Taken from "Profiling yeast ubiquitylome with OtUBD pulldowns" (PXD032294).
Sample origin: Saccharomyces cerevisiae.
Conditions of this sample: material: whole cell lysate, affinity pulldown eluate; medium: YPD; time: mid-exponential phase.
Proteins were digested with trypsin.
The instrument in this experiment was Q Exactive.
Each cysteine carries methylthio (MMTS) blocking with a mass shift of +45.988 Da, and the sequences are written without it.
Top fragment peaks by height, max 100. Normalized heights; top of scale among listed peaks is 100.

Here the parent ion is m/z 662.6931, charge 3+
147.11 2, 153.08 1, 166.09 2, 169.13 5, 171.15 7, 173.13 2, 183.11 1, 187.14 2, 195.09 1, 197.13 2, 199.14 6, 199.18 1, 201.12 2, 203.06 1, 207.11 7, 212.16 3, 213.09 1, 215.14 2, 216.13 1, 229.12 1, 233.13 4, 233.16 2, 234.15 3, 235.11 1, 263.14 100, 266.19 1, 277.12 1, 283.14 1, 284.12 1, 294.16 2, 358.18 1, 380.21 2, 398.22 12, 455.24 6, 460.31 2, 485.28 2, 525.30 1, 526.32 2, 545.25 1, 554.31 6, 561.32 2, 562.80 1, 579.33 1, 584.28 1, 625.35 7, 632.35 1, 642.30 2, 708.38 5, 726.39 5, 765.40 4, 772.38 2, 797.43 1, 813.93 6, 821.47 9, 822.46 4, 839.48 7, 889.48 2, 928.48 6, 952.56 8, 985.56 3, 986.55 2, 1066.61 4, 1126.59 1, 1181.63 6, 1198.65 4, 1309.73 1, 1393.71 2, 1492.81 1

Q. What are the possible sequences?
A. FIHGVATLLNDKVDSIPF
Assignment confidence: near certain
Not ruled out: none

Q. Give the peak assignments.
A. 166.09 is y1, 173.13 is int SI-CO, 183.11 is int SI-H2O, 187.14 is int TL-CO, 195.09 is int HG, 197.13 is int TL-H2O, 201.12 is int SI, 203.06 is int DS, 215.14 is int TL, 233.16 is a2, 263.14 is y2, 294.16 is int HGV, 380.21 is b3-H2O, 398.22 is b3, 455.24 is b4, 525.30 is b10-NH3++, 526.32 is a5, 554.31 is b5, 625.35 is b6, 708.38 is b7-H2O, 726.39 is b7, 821.47 is b8-H2O, 839.48 is b8, 952.56 is b9, 1066.61 is b10, 1181.63 is b11, 1309.73 is b12